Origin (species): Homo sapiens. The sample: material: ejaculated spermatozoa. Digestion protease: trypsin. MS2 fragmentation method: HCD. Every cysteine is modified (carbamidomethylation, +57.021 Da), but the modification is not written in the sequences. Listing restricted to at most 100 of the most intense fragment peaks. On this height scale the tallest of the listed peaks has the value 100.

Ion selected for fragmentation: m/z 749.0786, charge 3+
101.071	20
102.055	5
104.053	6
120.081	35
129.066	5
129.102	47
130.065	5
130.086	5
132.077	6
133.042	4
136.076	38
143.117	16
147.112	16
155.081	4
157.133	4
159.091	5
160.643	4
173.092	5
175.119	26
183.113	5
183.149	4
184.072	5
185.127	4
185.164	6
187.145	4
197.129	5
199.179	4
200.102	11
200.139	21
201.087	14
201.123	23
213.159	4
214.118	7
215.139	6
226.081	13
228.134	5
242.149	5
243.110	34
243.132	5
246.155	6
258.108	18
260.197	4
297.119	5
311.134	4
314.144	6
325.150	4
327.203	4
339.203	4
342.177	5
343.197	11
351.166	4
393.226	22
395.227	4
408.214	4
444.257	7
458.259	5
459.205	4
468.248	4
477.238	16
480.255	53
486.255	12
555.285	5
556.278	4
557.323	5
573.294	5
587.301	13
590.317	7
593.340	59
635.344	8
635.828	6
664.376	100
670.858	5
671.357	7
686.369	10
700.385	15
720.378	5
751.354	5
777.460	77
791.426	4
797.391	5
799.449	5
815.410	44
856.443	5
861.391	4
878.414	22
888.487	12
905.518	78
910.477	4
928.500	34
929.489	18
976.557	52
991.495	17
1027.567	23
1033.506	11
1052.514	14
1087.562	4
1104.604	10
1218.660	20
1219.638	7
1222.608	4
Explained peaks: 101.071 [immonium Q], 102.055 [immonium E], 120.081 [immonium F], 157.133 [internal LA-CO], 175.119 [y1], 185.127 [internal LA], 185.164 [internal IV-CO], 200.102 [internal QA], 201.123 [a2], 213.159 [internal IV], 214.118 [internal VN], 215.139 [internal LE-CO], 242.149 [internal QL], 243.110 [internal NQ], 243.132 [internal LE], 246.155 [y2], 314.144 [internal NQA], 327.203 [internal IVN], 339.203 [b3-H2O], 342.177 [internal VNQ], 393.226 [y3], 408.214 [b7^2+], 444.257 [y8-H2O^2+], 458.259 [a4], 459.205 [internal ESLE], 468.248 [b4-H2O], 480.255 [y4], 486.255 [b4], 555.285 [b5-H2O], 573.294 [b5], 593.340 [y5], 635.344 [b11^2+], 664.376 [y6], 670.858 [b12^2+], 671.357 [b12^2+ M+1], 686.369 [b6], 777.460 [y7], 791.426 [b14^2+], 797.391 [b7-H2O], 815.410 [b7], 888.487 [y8-NH3], 905.518 [y8], 910.477 [b8-H2O], 928.500 [b8], 976.557 [y9], 1027.567 [b9], 1104.604 [y10], 1218.660 [y11]
Potential peptides: {"DLKESLEIVNQAQLALSFAR": "confident"}
Calculated mass: 2244.2114 Da
Precursor error: +1.1 ppm
Organism: Homo sapiens
Neutral mass: 2244.214 Da
Stretches of unproven order: D1-E4